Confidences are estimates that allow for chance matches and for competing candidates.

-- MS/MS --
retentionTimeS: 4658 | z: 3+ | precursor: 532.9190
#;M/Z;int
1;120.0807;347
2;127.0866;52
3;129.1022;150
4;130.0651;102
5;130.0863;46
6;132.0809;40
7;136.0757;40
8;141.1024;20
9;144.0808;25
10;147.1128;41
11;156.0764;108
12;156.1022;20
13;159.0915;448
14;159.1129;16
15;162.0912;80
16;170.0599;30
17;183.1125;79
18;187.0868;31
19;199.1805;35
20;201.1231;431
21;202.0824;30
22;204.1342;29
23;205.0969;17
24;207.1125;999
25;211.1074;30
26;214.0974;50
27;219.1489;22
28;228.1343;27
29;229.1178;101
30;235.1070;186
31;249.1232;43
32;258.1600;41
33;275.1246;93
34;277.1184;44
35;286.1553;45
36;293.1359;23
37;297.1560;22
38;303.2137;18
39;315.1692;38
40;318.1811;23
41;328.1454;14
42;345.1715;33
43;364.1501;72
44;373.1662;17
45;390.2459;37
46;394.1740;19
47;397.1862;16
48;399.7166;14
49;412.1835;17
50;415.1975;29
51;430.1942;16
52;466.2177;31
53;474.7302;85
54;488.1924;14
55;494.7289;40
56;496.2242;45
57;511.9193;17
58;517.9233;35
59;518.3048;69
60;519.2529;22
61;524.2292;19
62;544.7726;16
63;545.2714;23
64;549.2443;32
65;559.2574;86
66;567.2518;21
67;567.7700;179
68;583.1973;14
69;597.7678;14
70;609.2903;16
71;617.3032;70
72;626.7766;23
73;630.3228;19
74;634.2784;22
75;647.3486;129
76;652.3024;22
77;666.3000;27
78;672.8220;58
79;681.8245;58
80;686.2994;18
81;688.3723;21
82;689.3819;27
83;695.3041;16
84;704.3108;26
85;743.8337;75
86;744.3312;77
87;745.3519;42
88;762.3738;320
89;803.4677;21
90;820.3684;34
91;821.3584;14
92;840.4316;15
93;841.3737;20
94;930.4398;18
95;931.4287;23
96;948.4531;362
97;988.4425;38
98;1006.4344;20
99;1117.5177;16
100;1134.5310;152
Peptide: SFEVWWDEQSRK 99%
PTMs: none
Molecular formula: C73H101N19O22
Calculated mass: 1595.7369 Da
Precursor error: -1.1 ppm
Intensity explained: 72%
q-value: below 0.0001
Protein match: [histone H3]-lysine(4) N-trimethyltransferase (LOC113503142, A0A7E5WK94)
Neutral mass: 1595.735 Da
Peak annotations:
y1+	147.1128
y2+	303.2137
y3+	390.2459
y4+	518.3048
y5+	647.3486
y6+	762.3738
y7+	948.4531
y7++	474.7302
y8+	1134.5310
y8++	567.7700
y9++	617.3032
y10++	681.8245
b2+	235.1070
b3+	364.1501
y1-H2O+	129.1022
y1-NH3+	130.0863
y5-NH3+	630.3228
y5-H2O++	315.1692
y6-NH3+	745.3519
y7-H2O+	930.4398
y7-NH3+	931.4287
y7-NH3++	466.2177
y8-NH3++	559.2574
y10-H2O++	672.8220
a2+	207.1125
internal EV-CO	201.1231
internal EV-H2O	211.1074
internal EV	229.1178
internal FE-CO	249.1232
internal VW-CO	258.1600
internal FE	277.1184
internal VW	286.1553
internal WW-CO	345.1715
internal WW	373.1662
internal EVW-H2O	397.1862
internal EVW	415.1975
internal WWD	488.1924
imm(F)	120.0807
imm(W)	159.0915

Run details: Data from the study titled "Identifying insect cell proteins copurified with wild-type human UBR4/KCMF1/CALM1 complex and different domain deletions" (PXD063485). Origin (species): Trichoplusia ni. The sample: strain: High Five cells; material: purified recombinant human UBR4/KCMF1/CALM1 complex with copurified insect proteins; extract: HisTrap affinity and size-exclusion purification. Enzymatic digestion was performed using trypsin. Fragmentation by HCD; spectra measured on Orbitrap Exploris 480.